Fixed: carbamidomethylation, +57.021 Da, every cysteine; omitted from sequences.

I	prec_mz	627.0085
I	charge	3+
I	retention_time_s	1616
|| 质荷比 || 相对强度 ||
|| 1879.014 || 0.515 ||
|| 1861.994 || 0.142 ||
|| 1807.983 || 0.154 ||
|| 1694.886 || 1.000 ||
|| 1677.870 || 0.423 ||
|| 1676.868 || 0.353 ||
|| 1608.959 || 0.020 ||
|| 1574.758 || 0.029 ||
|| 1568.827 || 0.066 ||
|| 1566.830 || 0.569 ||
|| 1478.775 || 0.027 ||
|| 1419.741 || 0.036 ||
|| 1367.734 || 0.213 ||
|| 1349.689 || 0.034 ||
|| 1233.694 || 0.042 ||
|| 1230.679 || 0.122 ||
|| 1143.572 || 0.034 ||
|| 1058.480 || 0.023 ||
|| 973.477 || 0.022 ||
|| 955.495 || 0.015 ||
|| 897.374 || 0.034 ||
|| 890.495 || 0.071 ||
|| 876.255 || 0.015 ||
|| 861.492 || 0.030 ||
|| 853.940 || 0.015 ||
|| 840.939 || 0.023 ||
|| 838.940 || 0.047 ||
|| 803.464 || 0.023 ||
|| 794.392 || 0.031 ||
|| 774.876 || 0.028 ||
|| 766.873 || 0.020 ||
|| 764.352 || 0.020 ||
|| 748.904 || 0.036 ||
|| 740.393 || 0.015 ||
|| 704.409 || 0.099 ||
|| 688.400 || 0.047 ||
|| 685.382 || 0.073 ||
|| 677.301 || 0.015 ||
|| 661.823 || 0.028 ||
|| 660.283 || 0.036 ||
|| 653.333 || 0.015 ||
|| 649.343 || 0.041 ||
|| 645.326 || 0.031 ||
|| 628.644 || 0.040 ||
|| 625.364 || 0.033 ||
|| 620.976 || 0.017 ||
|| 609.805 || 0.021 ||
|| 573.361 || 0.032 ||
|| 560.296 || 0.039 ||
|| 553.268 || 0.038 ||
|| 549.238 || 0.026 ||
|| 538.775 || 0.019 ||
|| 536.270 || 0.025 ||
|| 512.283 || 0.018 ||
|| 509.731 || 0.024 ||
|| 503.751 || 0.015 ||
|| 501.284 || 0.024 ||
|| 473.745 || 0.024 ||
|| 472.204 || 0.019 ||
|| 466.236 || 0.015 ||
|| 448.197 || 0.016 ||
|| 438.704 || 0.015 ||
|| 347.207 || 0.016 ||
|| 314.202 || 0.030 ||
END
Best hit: ALQAQHPDKSVMLIAEK
Conf.: 0.99
Backbone bonds with an ion: 10 of 16
What each peak is: 573.361 (y5), 704.409 (y6 +M), 803.464 (y7 +V), 890.495 (y8 +S), 1230.679 (y11 +PDK), 1367.734 (y12 +H), 1566.830 (y14 +AQ), 1694.886 (y15 +Q), 1807.983 (y16 +L), 512.283 (b5), 649.343 (b6 +H), 538.775 (b10++), 1419.741 (b13 +VML), 501.284 (y9-NH3++), 1478.775 (y13-NH3), 1676.868 (y15-H2O), 1677.870 (y15-NH3), 838.940 (y15-H2O++), 645.326 (b12-NH3++), 1879.014 (prec)

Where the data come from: The material is from Flavobacterium johnsoniae. The protease here was trypsin. Analysis was carried out on timsTOF Pro.